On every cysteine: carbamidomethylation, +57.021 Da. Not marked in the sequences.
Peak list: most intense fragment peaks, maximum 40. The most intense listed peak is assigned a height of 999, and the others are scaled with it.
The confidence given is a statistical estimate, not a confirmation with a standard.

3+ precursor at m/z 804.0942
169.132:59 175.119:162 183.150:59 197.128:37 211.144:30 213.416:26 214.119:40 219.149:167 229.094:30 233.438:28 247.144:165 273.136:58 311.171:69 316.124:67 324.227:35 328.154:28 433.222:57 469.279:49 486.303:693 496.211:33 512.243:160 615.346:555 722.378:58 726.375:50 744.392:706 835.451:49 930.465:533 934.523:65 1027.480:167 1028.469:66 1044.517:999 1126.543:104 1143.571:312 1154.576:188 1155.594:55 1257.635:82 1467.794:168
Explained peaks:
y8 1044.517
y6 744.392
y4 486.303
y5 615.346
y7 930.465
y9 1143.571
y8-NH3 1027.480
a2 219.149
b2 247.144
y1 175.119
internal PVNNS 512.243
y9-NH3 1126.543
internal PVN 311.171
internal NNS 316.124
internal PL-CO 183.150
internal PV-CO 169.132
b3 433.222
y4-NH3 469.279
internal VN 214.119
internal PV 197.128
internal PLL 324.227
internal PL 211.144
internal NN 229.094
Rank 1: VFWPVNNSPLLVNWQ(+0.98)EPTLR [0.90]
Modified residues: deamidation on Q15
Chemical formula: C114H168N28O30
Monoisotopic mass: 2409.2481 Da
Share of listed intensity explained: 85%
Backbone bonds with an ion: 9 of 19
Protein match: laccase (SMACR_08663, A0A8S8ZMV0)
Residues: 298-317
Observed mass: 2409.261 Da
Residues the ladder does not order: V1-F2, P4-L11, P17-L19

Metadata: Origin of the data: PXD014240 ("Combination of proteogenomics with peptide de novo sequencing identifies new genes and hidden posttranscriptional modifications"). The sample was taken from Sordaria macrospora. Sample details: strain: R19027 (wild type); genotype: wild type; genome: PRJNA391581; material: mycelium; time: 7 days; medium: BMM liquid medium; method: trypsin digestion, pH 8. Peptides were produced with trypsin as the protease.